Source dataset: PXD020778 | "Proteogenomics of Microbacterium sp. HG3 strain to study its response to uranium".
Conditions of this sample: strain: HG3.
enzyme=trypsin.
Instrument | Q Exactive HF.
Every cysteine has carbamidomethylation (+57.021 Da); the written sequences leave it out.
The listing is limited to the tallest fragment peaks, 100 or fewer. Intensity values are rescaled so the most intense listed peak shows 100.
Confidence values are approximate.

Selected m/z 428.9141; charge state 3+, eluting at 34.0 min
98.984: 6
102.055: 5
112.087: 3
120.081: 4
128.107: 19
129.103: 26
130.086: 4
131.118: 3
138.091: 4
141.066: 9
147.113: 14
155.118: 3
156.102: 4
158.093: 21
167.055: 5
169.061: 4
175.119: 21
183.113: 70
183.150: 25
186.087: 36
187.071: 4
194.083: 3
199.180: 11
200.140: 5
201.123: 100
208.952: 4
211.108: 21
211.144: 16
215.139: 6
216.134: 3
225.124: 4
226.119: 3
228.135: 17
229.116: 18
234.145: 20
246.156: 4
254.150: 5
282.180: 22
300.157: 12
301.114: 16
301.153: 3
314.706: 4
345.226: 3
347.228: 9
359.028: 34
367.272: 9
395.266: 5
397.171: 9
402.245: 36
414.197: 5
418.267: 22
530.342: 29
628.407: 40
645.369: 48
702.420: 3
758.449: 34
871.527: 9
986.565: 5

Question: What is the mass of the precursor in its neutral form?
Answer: Take the m/z, subtract 1.00728, multiply what remains by 3, and you get 1283.720 Da.

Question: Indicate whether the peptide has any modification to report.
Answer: No modification to report.

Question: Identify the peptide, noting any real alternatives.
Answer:
1. LNADIIDKGVAR, probability 99%

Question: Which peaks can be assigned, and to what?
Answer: 645.369 is y6+ | 402.245 is y4+ | 758.449 is y7+ | 530.342 is y5+ | 211.108 is b2-NH3+ | 158.093 is y1-NH3+ | 175.119 is y1+ | 228.135 is b2+ | 301.114 is int. NAD | 300.157 is int. ADI | 397.171 is b4-NH3+ | 986.565 is y9+ | 414.197 is b4+ | 200.140 is a2+ | 246.156 is y2+ | 345.226 is y3+ | 301.153 is int. DKG | 112.087 is immonium R-NH3